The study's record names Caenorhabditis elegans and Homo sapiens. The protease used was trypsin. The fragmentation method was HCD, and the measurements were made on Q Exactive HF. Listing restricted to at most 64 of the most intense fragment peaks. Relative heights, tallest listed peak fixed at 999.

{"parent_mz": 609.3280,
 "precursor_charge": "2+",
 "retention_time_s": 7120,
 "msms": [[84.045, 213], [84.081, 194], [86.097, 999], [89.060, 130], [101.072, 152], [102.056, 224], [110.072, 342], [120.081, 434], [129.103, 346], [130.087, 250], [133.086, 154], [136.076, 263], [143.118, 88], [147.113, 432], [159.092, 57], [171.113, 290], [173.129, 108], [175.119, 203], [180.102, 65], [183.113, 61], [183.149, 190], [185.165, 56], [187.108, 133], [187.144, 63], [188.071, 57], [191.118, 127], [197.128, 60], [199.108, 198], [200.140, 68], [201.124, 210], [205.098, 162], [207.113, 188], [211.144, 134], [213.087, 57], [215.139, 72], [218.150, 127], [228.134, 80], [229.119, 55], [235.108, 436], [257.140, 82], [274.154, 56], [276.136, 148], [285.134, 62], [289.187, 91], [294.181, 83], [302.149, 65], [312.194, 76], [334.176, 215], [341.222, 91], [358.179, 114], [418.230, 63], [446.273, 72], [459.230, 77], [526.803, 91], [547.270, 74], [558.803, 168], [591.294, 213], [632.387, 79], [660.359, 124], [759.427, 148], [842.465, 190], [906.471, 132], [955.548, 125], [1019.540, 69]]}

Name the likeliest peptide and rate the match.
{"TPLM(+15.99)VLEEAAK": "almost certain, 99%"}

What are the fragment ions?
84.045 [immonium E-H2O], 84.081 [immonium K-NH3], 86.097 [immonium L/I], 102.056 [immonium E], 129.103 [y1-H2O], 130.087 [y1-NH3], 147.113 [y1], 171.113 [a2], 199.108 [b2], 200.140 [y2-H2O], 201.124 [y2-NH3], 218.150 [y2], 289.187 [y3], 294.181 [b3-H2O], 312.194 [b3], 358.179 [PLM(+15.99) internal], 418.230 [y4], 459.230 [b4], 526.803 [y10-CH4SO++], 547.270 [y5], 558.803 [y10++], 660.359 [y6], 759.427 [y7], 842.465 [y8-CH4SO], 906.471 [y8], 955.548 [y9-CH4SO], 1019.540 [y9]

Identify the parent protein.
DRBM domain-containing protein (rde-4, G5EBF5, Caenorhabditis elegans), residues 43 to 53.